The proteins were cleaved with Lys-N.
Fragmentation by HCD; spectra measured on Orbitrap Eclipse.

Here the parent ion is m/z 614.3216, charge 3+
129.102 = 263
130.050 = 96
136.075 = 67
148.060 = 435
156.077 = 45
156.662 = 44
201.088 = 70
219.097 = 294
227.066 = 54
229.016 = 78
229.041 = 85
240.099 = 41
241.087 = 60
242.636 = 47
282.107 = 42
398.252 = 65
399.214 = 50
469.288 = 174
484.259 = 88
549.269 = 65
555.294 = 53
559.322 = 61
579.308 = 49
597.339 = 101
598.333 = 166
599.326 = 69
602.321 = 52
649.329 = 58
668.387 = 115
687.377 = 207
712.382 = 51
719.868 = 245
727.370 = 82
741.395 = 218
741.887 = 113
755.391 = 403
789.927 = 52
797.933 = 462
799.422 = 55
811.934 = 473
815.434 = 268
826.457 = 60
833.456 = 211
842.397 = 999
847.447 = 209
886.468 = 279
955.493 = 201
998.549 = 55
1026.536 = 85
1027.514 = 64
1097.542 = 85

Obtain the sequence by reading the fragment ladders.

A neutral mass of 1839.943 Da follows from the precursor at m/z 614.3216 with charge 3+.

With water plus a proton (19.018) as the starting point, the y ladder from the C-terminus reads:
y1 148.060: +129.042 = E
y2 219.097: +71.037 = A
y ion 559.322: +340.225 = a gap, not read here
y ion 687.377: +128.055 = Q
y ion 815.434: +128.057 = Q
y ion 886.468: +71.034 = A
Delta mass, final y ion to intact peptide (MH+): 954.48 = a gap, not read here

The b ions, taken from the N-terminus, build up from a proton (1.007):
b ion 398.252: +397.245 = a gap, not read here
b ion 469.288: +71.036 = A
b ion 598.333: +129.045 = E
b ion 727.370: +129.037 = E
b ion 842.397: +115.027 = D
b ion 955.493: +113.096 = L/I
b ion 1026.536: +71.043 = A

These steps get as far as (397.245 Da)AEEDLAQQ(340.225 Da)AE, leaving the gaps open. Any L could be I.

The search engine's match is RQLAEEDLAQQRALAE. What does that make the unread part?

The gap of 397.245 is RQL, calculated 397.244.
The gap of 340.225 is RAL, calculated 340.222.
Calculated mass 1839.944 Da; observed 1839.943 Da.

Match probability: 99%
Assignments: 130.05 y1-H2O; 148.06 y1; 201.09 y2-H2O; 219.10 y2; 398.25 b3; 399.21 y7-H2O(2+); 469.29 b4; 484.26 internal AQQR; 559.32 y5; 598.33 b5; 687.38 y6; 719.87 b12(2+); 727.37 b6; 755.39 b13(2+); 811.93 b14(2+); 815.43 y7; 842.40 b7; 847.45 b15(2+); 886.47 y8; 955.49 b8; 1026.54 b9; 1097.54 y10-NH3